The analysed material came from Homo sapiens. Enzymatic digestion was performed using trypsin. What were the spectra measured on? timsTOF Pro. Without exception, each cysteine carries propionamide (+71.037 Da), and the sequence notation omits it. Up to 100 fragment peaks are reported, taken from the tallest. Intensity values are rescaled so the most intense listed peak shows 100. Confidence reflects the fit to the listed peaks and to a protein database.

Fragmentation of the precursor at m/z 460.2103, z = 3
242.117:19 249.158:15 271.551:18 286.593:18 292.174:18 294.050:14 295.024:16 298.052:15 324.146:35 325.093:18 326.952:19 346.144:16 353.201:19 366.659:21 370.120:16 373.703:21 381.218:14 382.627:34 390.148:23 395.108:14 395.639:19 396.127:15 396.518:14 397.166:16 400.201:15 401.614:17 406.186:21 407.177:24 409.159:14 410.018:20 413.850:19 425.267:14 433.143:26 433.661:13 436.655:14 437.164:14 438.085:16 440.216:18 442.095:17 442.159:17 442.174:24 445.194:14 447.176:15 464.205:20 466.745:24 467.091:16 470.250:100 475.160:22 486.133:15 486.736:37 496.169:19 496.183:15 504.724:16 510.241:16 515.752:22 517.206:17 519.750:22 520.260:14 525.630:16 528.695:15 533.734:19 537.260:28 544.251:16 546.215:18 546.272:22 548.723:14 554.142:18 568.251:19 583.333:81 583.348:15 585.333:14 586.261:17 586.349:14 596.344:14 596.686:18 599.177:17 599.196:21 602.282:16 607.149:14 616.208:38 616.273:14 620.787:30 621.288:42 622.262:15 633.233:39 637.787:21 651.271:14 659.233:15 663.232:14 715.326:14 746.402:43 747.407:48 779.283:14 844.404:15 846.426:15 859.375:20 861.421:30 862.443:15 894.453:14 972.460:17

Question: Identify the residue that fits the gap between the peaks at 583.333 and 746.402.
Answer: Gap: 163.069 | Match: tyrosine (Y) | Residue mass: 163.063

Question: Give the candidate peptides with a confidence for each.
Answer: CNTQDYIWHK
Est. probability: 95%

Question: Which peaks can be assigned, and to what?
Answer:
  292.174 y4^2
  373.703 y5^2
  390.148 b3
  470.250 y3
  486.736 y7-NH3^2
  537.260 y8-NH3^2
  583.333 y4
  616.208 b5-NH3
  633.233 b5
  746.402 y5
  844.404 y6-NH3
  861.421 y6
  972.460 y7-NH3